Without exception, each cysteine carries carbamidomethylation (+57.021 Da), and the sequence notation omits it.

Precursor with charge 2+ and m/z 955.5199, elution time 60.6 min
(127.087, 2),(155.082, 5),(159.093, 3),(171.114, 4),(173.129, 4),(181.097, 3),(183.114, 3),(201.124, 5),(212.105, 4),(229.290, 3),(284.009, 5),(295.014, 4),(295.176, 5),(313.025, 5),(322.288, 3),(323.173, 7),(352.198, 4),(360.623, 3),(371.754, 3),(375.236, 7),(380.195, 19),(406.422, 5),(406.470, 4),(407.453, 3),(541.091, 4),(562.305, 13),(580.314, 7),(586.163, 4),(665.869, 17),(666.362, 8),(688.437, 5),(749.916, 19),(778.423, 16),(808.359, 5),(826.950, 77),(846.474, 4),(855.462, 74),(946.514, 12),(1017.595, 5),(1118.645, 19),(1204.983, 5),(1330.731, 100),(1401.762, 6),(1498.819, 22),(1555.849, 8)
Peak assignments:
  127.087 internal GP-CO
  155.082 internal GP
  171.114 internal LG
  173.129 a2
  183.114 b2-H2O
  201.124 b2
  212.105 internal GPG
  323.173 internal PGPA
  375.236 y3
  562.305 b7-H2O
  580.314 b7
  665.869 y12²⁺
  688.437 y6
  749.916 y14²⁺
  778.423 y15²⁺
  826.950 y16²⁺
  855.462 y17²⁺
  946.514 p-H2O²⁺
  1017.595 y9
  1118.645 y10
  1330.731 y12
  1401.762 y13
  1498.819 y14
  1555.849 y15
Ranking:
#1 SLGPGPAPDTDTLSLLSLR, very strong
Mods: none
Formula: C83H140N22O29
Calculated monoisotopic mass: 1909.0157 Da
Mass error: +5.0 ppm
Intensity explained: 81%
Source protein: SH3 domain-binding protein 5-like (SH3BP5L, Q7L8J4)
Residues: 321-339
Neutral mass: 1909.025 Da
Order taken from the database: S1-L2, P8-D9, D11-L13, S14-L16, S17-R19

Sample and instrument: Derived from Homo sapiens. Dissociation method: HCD.